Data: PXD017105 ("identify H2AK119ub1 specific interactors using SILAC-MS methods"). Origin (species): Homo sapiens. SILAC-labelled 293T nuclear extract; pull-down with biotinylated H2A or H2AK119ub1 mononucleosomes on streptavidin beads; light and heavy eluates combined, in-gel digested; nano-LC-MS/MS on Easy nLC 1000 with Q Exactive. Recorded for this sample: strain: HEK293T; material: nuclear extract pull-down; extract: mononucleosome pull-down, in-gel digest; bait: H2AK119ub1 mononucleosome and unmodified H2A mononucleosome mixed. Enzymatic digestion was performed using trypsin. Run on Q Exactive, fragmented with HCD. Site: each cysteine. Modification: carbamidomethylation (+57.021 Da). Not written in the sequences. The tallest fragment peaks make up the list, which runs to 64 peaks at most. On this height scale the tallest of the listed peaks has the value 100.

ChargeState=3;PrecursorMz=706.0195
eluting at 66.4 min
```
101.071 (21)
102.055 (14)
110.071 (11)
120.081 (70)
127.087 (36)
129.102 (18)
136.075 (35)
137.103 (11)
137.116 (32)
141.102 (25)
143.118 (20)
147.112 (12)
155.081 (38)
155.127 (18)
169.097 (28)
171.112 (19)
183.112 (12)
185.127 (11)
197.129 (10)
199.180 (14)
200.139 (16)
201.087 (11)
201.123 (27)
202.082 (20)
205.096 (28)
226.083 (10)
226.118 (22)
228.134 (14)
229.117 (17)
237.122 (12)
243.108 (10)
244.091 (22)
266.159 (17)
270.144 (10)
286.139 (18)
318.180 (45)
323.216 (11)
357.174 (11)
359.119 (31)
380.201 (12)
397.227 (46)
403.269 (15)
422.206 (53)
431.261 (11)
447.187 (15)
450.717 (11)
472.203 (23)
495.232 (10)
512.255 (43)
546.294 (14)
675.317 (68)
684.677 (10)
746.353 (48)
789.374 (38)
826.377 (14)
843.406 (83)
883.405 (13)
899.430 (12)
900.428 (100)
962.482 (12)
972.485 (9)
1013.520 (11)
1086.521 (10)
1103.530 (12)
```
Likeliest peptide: FGLLDQDLSNIGPAYDNQK[Label:13C(6)15N(2)] (99%)
Formula: C87[13C]6H142N22[15N]2O32
Theoretical neutral mass: 2115.0364 Da
Mass error: +0.1 ppm
Explained intensity: 85%
Backbone bonds with an ion: 13 of 18
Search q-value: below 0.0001
From protein: Set1/Ash2 histone methyltransferase complex subunit ASH2 (ASH2L, Q9UBL3)
Position in protein: 254-272
Precursor neutral mass: 2115.037 Da
Order not fixed by the main ion series: F1-G2, Q6-D7, L8-N10, N17-Q18
Peaks accounted for:
```
101.071 (21) imm. Q
102.055 (14) ?
110.071 (11) ?
120.081 (70) imm. F
127.087 (36) int(GP-CO)
129.102 (18) ?
136.075 (35) imm. Y
137.103 (11) ?
137.116 (32) y1-H2O
141.102 (25) int(PA-CO)
143.118 (20) int(GL-CO)
147.112 (12) ?
155.081 (38) int(GP)
155.127 (18) y1
169.097 (28) int(PA)
171.112 (19) int(GL)
183.112 (12) int(LS-H2O)
185.127 (11) ?
197.129 (10) ?
199.180 (14) ?
200.139 (16) int(NI-CO)
201.087 (11) ?
201.123 (27) int(LS)
202.082 (20) int(SN)
205.096 (28) b2
226.083 (10) ?
226.118 (22) int(GPA)
228.134 (14) int(NI)
229.117 (17) int(LD)
237.122 (12) ?
243.108 (10) int(NQ)
244.091 (22) int(DQ)
266.159 (17) y2-NH3
270.144 (10) ?
286.139 (18) ?
318.180 (45) b3
323.216 (11) ?
357.174 (11) int(LDQ)
359.119 (31) int(DQD)
380.201 (12) y3-NH3
397.227 (46) y3
403.269 (15) a4
422.206 (53) y7^2
431.261 (11) b4
447.187 (15) int(PAYD)
450.717 (11) y8^2
472.203 (23) int(LDQD)
495.232 (10) y4-NH3
512.255 (43) y4
546.294 (14) b5
675.317 (68) y5
684.677 (10) ?
746.353 (48) y6
789.374 (38) b7
826.377 (14) y7-NH3
843.406 (83) y7
883.405 (13) y8-NH3
899.430 (12) ?
900.428 (100) y8
962.482 (12) ?
972.485 (9) ?
1013.520 (11) y9
1086.521 (10) ?
1103.530 (12) b10
```